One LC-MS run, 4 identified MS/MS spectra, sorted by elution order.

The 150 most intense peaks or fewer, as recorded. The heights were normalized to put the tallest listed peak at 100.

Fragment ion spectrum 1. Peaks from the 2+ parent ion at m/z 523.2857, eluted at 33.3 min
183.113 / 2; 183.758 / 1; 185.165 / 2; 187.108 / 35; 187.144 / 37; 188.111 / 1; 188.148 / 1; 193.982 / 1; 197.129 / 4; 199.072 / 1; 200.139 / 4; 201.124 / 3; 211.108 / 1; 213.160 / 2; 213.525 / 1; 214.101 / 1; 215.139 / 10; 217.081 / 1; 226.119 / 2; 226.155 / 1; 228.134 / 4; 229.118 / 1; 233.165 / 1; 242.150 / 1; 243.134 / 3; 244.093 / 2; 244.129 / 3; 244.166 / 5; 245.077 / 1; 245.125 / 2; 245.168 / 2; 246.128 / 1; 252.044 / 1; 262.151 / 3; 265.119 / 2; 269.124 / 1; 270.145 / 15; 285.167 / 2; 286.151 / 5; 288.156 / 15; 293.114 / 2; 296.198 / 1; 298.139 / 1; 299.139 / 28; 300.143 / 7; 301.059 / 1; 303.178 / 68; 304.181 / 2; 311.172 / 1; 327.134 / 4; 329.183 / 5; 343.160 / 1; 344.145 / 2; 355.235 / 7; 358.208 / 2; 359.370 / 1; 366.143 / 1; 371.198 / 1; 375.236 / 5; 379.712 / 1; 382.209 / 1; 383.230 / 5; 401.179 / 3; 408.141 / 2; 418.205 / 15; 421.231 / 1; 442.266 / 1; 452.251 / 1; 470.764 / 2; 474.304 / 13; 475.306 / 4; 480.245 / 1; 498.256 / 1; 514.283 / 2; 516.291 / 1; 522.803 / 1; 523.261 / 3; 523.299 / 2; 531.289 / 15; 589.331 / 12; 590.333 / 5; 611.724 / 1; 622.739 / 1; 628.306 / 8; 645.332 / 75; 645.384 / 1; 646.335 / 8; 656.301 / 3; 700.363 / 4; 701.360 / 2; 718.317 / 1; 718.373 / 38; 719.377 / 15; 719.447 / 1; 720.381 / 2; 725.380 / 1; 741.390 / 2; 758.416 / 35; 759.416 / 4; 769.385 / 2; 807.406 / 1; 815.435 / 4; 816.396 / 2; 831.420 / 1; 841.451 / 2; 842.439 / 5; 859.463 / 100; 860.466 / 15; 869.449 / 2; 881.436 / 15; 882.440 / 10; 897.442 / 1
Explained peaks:
ion	m/z
y2 +QR	303.178
y3 +D	418.205
y4 +I	531.289
y5 +N	645.332
y6 +L	758.416
y6++	379.712
y7 +T	859.463
b2 +SV	187.108
b3 +T	288.156
y2-H2O	285.167
y2-NH3	286.151
y3-NH3	401.179
y5-NH3	628.306
y6-NH3	741.390
y6-NH3++	371.198
y7-H2O	841.451
y7-NH3	842.439
y7-H2O++	421.231
y8-H2O++	470.764
b3-H2O	270.145
b4-H2O	383.230
b5-NH3	498.256
b7-H2O	725.380
precursor-H2O++	514.283
int VT-H2O	183.113
int TL-CO	187.144
int TL-H2O	197.129
int LN-CO	200.139
int VT	201.124
int TL	215.139
int LN	228.134
int ID	229.118
int DQ	244.093
int TLN-H2O	311.172
int TLN	329.183
int NID	343.160
int TLNI	442.266
b2 M+1	188.111
int TL-CO M+1	188.148
y2 M+1	304.181
y5 M+1	646.335
y6 M+1	759.416
y7 M+1	860.466
Peptide: SVTLNIDQR, secure
Share of listed intensity explained: 67%
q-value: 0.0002

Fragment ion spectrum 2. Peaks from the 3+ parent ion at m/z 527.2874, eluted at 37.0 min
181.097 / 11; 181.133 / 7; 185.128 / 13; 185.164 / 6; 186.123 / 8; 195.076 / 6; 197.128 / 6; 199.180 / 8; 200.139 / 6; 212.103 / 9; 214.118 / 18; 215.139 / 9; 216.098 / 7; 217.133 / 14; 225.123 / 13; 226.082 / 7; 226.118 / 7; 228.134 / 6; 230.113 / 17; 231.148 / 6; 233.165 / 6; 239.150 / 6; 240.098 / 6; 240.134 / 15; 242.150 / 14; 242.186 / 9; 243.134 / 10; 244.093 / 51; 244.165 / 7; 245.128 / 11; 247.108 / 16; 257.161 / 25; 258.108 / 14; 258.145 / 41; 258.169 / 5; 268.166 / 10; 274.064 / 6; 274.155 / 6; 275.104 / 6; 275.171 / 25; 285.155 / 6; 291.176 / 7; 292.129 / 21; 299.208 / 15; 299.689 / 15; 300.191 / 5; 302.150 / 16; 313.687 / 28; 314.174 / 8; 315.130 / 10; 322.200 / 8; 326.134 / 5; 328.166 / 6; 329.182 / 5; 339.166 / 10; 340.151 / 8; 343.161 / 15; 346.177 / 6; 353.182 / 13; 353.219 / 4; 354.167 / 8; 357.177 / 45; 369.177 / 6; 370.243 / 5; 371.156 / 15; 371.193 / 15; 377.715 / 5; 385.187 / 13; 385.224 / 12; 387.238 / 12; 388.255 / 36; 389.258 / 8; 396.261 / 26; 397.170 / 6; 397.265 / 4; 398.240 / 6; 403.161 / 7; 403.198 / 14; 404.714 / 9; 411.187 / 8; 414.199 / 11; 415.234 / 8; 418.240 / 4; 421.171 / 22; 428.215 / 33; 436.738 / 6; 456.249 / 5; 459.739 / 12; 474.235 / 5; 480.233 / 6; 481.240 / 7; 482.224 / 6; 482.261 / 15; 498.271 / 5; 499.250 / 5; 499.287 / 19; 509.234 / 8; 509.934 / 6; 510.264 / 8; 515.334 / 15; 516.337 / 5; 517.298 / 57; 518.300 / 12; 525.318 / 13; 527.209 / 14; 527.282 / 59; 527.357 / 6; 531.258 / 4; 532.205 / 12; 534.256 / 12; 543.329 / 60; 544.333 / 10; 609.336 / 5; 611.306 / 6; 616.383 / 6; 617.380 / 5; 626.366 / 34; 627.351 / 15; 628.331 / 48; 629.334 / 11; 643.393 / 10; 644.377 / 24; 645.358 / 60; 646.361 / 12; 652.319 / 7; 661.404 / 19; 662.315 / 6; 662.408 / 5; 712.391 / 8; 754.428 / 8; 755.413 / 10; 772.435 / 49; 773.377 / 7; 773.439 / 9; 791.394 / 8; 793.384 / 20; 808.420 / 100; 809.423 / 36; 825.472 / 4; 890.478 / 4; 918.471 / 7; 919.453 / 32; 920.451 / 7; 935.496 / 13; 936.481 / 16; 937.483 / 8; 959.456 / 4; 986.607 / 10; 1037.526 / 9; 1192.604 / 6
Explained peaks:
ion	m/z
y2 +QK	275.171
y3 +L	388.255
y4 +E	517.298
y5 +Q	645.358
y6 +Y	808.420
y6++	404.714
y7 +Q	936.481
y8 +T	1037.526
b2 +KL	242.186
b3 +G	299.208
b4 +P	396.261
b5 +F	543.329
b6 +T	644.377
b7 +Q	772.435
b8 +Y	935.496
b10 +QE	1192.604
y2-H2O	257.161
y2-NH3	258.145
y3-H2O	370.243
y4-H2O	499.287
y5-NH3	628.331
y6-NH3	791.394
y7-NH3	919.453
y8-H2O++	510.264
b5-H2O	525.318
b6-H2O	626.366
b6-NH3	627.351
b6-H2O++	313.687
b7-H2O	754.428
b7-NH3	755.413
b7-H2O++	377.715
b8-NH3	918.471
b8-NH3++	459.739
a5	515.334
a6	616.383
int TQ-H2O	212.103
int EL-CO	215.139
int PF-CO	217.133
int EL-H2O	225.123
int TQ	230.113
int QE-H2O	240.098
int LQ	242.150
int EL	243.134
int PF	245.128
int QE	258.108
int LGP	268.166
int QY	292.129
int GPF	302.150
int PFT-H2O	328.166
int PFT	346.177
int QEL-H2O	353.182
int QEL	371.193
int YQE-H2O	403.161
int GPFT	403.198
int LGPF	415.234
int YQE	421.171
int PFTQ	474.235
int QELQ	499.250
int YQEL	534.256
y3 M+1	389.258
b4 M+1	397.265
a5 M+1	516.337
y4 M+1	518.300
b5 M+1	544.333
y5-NH3 M+1	629.334
y5 M+1	646.361
b7 M+1	773.439
y6 M+1	809.423
y7-NH3 M+1	920.451
y7 M+1	937.483
Peptide: KLGPFTQYQELQK, secure
Share of listed intensity explained: 61%
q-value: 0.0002

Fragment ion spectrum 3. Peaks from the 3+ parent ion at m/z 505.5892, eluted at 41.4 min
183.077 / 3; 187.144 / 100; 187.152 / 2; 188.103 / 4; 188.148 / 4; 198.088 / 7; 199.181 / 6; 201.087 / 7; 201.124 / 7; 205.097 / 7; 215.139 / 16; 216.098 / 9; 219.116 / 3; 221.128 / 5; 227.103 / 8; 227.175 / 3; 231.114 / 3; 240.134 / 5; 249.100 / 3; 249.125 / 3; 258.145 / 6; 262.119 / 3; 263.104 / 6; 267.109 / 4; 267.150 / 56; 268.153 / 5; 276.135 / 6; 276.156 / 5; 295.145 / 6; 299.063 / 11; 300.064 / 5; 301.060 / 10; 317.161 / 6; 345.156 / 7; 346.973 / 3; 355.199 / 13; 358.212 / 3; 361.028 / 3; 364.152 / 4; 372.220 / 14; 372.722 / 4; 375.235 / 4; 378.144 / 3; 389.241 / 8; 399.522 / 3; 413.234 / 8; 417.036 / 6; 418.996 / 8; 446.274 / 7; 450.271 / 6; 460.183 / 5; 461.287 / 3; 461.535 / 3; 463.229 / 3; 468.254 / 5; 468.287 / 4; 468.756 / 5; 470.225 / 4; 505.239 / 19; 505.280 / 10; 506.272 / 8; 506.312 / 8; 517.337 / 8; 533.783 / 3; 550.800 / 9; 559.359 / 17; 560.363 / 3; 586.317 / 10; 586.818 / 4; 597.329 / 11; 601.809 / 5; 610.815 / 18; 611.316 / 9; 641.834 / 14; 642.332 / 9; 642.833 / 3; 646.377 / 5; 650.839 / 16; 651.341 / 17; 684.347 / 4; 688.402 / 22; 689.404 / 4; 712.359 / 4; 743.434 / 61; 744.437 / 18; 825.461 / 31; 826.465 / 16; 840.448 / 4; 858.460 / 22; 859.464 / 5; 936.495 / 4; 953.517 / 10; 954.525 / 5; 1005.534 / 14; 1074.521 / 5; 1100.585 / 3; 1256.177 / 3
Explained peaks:
ion	m/z
y2 +EK	276.156
y3 +L	389.241
y4 +K	517.337
y5 +E	646.377
y6 +P	743.434
y6++	372.220
y7 +D	858.460
y8 +F	1005.534
y11++ +GGT	610.815
y12++ +F	684.347
b2 +FF	295.145
y2-H2O	258.145
y7-H2O	840.448
y11-H2O++	601.809
a2	267.150
int GGT-H2O	198.088
int GGT	216.098
int FGG	262.119
int PEK	355.199
int TFD	364.152
int PEKL	468.287
int DPEK	470.225
int PEKLE	597.329
a2 M+1	268.153
y6++ M+1	372.722
y11++ M+1	611.316
y6 M+1	744.437
y7 M+1	859.464
Peptide: FFGGTFDPEKLEK, secure
Share of listed intensity explained: 37%
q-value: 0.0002
Probable second peptide in the scan: TIEAFQHELASIR, 3+, precursor 505.60. Ions: b2 215.139, y3 375.235, y4 446.274, y5 559.359, y6 688.402, y7 825.461, y8 953.517, y9 1100.585

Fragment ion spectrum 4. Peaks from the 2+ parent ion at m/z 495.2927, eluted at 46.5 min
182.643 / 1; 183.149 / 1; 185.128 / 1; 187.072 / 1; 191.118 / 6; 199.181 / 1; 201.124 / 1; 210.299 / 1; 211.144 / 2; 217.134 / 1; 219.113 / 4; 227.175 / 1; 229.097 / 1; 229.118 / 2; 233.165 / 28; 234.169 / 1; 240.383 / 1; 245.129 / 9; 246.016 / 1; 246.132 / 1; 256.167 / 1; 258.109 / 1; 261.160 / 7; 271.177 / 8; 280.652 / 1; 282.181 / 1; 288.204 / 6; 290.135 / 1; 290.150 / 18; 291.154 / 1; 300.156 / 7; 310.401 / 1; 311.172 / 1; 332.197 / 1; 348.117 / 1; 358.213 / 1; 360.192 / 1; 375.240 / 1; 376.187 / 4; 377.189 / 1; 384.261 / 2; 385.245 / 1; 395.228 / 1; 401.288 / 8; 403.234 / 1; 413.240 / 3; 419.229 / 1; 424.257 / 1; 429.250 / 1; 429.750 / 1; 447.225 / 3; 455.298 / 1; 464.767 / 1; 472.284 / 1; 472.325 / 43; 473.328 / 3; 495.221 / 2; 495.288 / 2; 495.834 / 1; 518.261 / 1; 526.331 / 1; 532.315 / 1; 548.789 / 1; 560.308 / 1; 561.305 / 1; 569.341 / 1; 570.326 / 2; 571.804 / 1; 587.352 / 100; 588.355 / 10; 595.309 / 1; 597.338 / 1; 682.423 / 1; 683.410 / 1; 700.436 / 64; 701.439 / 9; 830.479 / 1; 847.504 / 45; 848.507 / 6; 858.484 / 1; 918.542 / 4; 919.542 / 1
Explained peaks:
ion	m/z
y2 +IR	288.204
y3 +I	401.288
y4 +A	472.325
y5 +D	587.352
y6 +L	700.436
y7 +F	847.504
y7++	424.257
y8 +A	918.542
b3 +AAF	290.150
b4 +L	403.234
b5 +D	518.261
y2-NH3	271.177
y3-NH3	384.261
y4-NH3	455.298
y5-H2O	569.341
y5-NH3	570.326
y6-H2O	682.423
y6-NH3	683.410
y7-NH3	830.479
a4	375.240
int AI	185.128
int DA	187.072
int AF-CO	191.118
int II-CO	199.181
int LD-CO	201.124
int AF	219.113
int II	227.175
int LD	229.118
int FL-CO	233.165
int FL	261.160
int LDA	300.156
int AFL	332.197
int FLD	376.187
int LDAI	413.240
int AFLD	447.225
int FL-CO M+1	234.169
b3 M+1	291.154
int FLD M+1	377.189
y4 M+1	473.328
y5 M+1	588.355
y6 M+1	701.439
y7 M+1	848.507
y8 M+1	919.542
Peptide: AAFLDAIIR, secure
Share of listed intensity explained: 92%
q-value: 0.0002

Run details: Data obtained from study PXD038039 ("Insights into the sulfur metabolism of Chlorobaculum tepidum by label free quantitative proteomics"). The sample under study is from Chlorobaculum tepidum TLS. The sample: material: extracellular sulfur globules; time: 40 hours post incubation. The digesting enzyme was trypsin. The technique used to fragment the peptides was HCD.